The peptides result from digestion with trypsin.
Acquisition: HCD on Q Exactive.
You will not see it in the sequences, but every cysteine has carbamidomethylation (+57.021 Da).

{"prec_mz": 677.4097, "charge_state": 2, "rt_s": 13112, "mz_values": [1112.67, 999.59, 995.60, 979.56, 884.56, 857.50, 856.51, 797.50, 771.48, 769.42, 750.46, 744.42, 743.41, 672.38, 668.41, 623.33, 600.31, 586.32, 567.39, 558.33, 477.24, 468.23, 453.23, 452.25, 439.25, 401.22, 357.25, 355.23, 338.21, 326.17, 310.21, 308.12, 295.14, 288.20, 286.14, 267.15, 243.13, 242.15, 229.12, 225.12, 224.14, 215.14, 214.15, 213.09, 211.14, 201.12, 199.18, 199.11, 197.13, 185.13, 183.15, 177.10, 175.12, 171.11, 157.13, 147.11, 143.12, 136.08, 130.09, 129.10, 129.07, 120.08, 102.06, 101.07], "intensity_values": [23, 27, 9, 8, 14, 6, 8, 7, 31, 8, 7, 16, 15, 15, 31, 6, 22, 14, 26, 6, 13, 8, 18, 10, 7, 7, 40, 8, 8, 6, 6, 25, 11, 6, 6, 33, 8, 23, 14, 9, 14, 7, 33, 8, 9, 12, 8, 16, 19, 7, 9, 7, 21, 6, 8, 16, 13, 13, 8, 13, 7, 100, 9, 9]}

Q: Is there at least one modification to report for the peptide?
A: No, none.

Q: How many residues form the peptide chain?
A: 12 amino acid residues.

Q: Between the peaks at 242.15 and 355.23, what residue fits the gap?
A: The residue matching the gap of 113.08 is leucine or isoleucine (L/I), residue mass 113.08.

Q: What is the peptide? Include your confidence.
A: QLIDIGFPLPLK (confidence 99%)

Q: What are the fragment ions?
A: 101.07 -> a1; 120.08 -> imm. F; 129.10 -> y1-18; 130.09 -> y1-17; 143.12 -> int IG-28; 147.11 -> y1; 171.11 -> int IG; 183.15 -> int PL-28; 201.12 -> int ID-28; 211.14 -> int PL; 214.15 -> a2; 224.14 -> b2-18; 225.12 -> b2-17; 229.12 -> int ID; 242.15 -> b2; 286.14 -> int DIG; 338.21 -> b3-17; 355.23 -> b3; 357.25 -> y3; 452.25 -> b4-18; 453.23 -> b4-17; 567.39 -> y5; 623.33 -> b6-17; 668.41 -> p-18^2+; 769.42 -> b7-18; 771.48 -> y7; 884.56 -> y8; 979.56 -> b9-18; 999.59 -> y9; 1112.67 -> y10

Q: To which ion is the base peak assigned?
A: Ion imm. F is the peak at m/z 120.08: the immonium ion of phenylalanine.

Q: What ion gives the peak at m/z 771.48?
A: The ion y7 accounts for m/z 771.48: the last 7 residues (GFPLPLK), charge 1+.